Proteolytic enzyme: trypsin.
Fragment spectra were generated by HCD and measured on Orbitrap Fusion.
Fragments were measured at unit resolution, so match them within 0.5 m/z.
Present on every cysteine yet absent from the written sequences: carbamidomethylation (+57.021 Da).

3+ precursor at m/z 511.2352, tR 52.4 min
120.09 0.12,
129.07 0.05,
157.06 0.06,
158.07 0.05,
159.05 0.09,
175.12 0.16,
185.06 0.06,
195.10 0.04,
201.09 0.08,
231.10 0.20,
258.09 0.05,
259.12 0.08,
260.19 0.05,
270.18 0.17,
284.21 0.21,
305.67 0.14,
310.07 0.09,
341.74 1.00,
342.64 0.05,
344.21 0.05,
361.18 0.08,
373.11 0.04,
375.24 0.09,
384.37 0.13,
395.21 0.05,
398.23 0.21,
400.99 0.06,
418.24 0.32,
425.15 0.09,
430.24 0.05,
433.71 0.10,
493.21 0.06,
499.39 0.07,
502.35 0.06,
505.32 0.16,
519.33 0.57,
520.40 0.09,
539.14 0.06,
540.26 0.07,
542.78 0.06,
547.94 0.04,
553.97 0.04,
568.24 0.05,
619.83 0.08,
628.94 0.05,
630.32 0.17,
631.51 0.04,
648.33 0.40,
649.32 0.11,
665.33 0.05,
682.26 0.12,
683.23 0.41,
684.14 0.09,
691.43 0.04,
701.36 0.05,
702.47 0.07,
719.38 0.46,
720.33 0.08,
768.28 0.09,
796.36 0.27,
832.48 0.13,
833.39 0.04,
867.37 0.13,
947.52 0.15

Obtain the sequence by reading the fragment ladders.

The precursor, m/z 511.2352 with charge state 3+, has neutral mass 1530.684 Da.

y series, reading in from the C-terminus, initial value water plus a proton (19.018):
y1 175.12: +156.10 = R
y2 361.18: +186.06 = W
y3 418.24: +57.06 = G
y4 519.33: +101.09 = T
y5 648.33: +129.00 = E
y6 719.38: +71.05 = A
y7 832.48: +113.10 = L/I
y8 947.52: +115.04 = D
Between the last y ion and the whole peptide (MH+): 584.17 = residues left unassigned

That gives {584.17}DLAETGWR; these steps do not settle the rest. Mass does not tell L from I, so L stands for either.

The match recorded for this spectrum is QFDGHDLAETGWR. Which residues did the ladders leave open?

QFDGH weighs 584.234, for the gap of 584.17.
Calculated mass 1530.685 Da; observed 1530.684 Da.

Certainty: 0.99
Marked peaks: 120.09 imm. F, 159.05 imm. W, 175.12 y1, 258.09 b2-H2O, 259.12 b2-NH3, 341.74 b6-H2O++, 344.21 y2-NH3, 361.18 y2, 373.11 b3-H2O, 398.23 b7-H2O++, 418.24 y3, 430.24 b4-H2O, 433.71 b8-H2O++, 502.35 y4-NH3, 505.32 prec-H2O+++, 519.33 y4, 520.40 y4 iso1, 542.78 y9++, 568.24 b5-NH3, 619.83 y11-H2O++, 628.94 y11++, 630.32 y5-H2O, 631.51 y5-H2O iso1, 648.33 y5, 649.32 y5 iso1, 682.26 b6-H2O, 701.36 y6-H2O, 719.38 y6, 720.33 y6 iso1, 796.36 b7-NH3, 832.48 y7, 833.39 y7 iso1, 867.37 b8-NH3, 947.52 y8